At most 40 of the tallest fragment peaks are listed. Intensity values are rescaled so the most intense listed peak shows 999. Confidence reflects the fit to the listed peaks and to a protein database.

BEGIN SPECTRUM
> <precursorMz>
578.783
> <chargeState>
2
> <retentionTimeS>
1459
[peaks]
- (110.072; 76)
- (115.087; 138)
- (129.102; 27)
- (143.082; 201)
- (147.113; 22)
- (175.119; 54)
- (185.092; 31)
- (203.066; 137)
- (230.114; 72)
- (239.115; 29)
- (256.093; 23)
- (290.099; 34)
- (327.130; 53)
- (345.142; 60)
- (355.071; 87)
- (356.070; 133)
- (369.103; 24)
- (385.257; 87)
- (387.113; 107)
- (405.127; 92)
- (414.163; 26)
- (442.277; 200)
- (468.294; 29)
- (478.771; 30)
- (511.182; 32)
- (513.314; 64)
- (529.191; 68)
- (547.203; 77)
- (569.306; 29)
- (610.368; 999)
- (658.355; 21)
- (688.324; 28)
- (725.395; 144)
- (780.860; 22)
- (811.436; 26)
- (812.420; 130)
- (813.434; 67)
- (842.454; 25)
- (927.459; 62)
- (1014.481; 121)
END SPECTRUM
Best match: AASDSN[+0.9840]PAGPLR - 99%
From protein: Methyltransferase-like protein 22 (METTL22, Q9BUU2)
Species: Homo sapiens
Precursor neutral mass: 1155.551 Da
Residues the ladder does not order: P10-L11
Fragment matches:
610.368 y6+
143.082 b2+
442.277 y4+
725.395 y7+
115.087 a2+
203.066 internal SD
812.420 y8+
1014.481 y10+
405.127 internal SDSN[+0.9840]
385.257 y3+
547.203 b6+
230.114 b3+
529.191 b6-H2O+
513.314 y5+
927.459 y9+
345.142 b4+
175.119 y1+
327.130 b4-H2O+
290.099 internal SDS
414.163 b5-H2O+

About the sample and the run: Origin (species): Homo sapiens. Proteolysis was carried out with trypsin. Fragmentation mode: HCD.